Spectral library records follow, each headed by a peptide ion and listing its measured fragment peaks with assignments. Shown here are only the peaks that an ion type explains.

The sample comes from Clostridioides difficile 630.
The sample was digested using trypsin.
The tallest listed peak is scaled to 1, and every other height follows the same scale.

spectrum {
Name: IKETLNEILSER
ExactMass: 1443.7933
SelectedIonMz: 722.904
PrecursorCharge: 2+
Product m/z | Abund | Annotation
----- | ----- | -----
504.277 | 0.019 | y4
617.362 | 0.047 | y5
728.392 | 0.013 | y6-H2O
746.404 | 0.033 | y6
860.446 | 0.147 | y7
973.530 | 0.093 | y8
1054.612 | 0.019 | b9
1074.576 | 0.381 | y9
1185.607 | 0.436 | y10-H2O
1203.619 | 1.000 | y10
1331.718 | 0.040 | y11
1444.799 | 0.263 | precursor
}
Assignment confidence: 99%

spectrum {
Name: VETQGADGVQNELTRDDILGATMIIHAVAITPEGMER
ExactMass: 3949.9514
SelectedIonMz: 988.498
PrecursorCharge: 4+
Product m/z | Abund | Annotation
----- | ----- | -----
492.223 | 0.055 | y4
718.319 | 0.530 | y6
819.367 | 0.508 | y7
932.450 | 0.460 | y8
948.989 | 0.085 | y18++
949.487 | 0.126 | y18++ isotope
1003.488 | 0.857 | y9
1102.557 | 1.000 | y10
1173.593 | 0.659 | y11
1310.648 | 0.599 | y12
1423.738 | 0.226 | y13
1536.821 | 0.064 | y14
1923.902 | 0.051 | b18-H2O
2036.986 | 0.069 | b19-H2O
2123.135 | 0.062 | y20
2238.157 | 0.064 | y21
2491.264 | 0.172 | y23-H2O
2849.425 | 0.057 | b27
2948.473 | 0.131 | b28
3250.655 | 0.213 | y30
3365.686 | 0.206 | y31
3436.720 | 0.112 | y32
3493.722 | 0.602 | y33
3604.766 | 0.160 | y34-NH3
3722.855 | 0.482 | y35
}
Assignment confidence: 99%